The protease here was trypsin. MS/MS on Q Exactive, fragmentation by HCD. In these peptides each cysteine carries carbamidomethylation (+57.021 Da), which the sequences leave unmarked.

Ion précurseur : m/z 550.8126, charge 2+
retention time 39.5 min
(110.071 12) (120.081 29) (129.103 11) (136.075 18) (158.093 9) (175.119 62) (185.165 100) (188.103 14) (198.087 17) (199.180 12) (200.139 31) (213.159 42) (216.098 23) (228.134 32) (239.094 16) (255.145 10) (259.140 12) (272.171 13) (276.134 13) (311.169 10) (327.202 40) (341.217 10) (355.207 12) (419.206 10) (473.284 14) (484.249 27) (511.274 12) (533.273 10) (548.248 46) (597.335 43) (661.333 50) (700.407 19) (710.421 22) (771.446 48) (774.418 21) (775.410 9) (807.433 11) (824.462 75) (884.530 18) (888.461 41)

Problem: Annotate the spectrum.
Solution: a2 185.165, y7-CH4SO 824.462, y1 175.119, y5 661.333, y4 548.248, y5-CH4SO 597.335, b2 213.159, y7 888.461, b3 327.202, int LN 228.134, int LN-CO 200.139, y4-CH4SO 484.249, y6-CH4SO 710.421, y6 774.418, y2 272.171, y3-CH4SO 355.207, y3 419.206, int LNL 341.217, y2-NH3 255.145, y1-NH3 158.093

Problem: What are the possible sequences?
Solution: VLNLLEM[+15.9949]PR
Est. probability: 99%

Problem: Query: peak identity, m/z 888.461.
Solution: At m/z 888.461 the ion is y7, which denotes the last 7 residues (NLLEMPR), charge 1+.

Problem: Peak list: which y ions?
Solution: y1, y2, y3, y4, y5, y6 and y7.

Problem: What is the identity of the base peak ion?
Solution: What appears at m/z 185.165 is a2, namely the first 2 residues (VL), charge 1+, minus CO.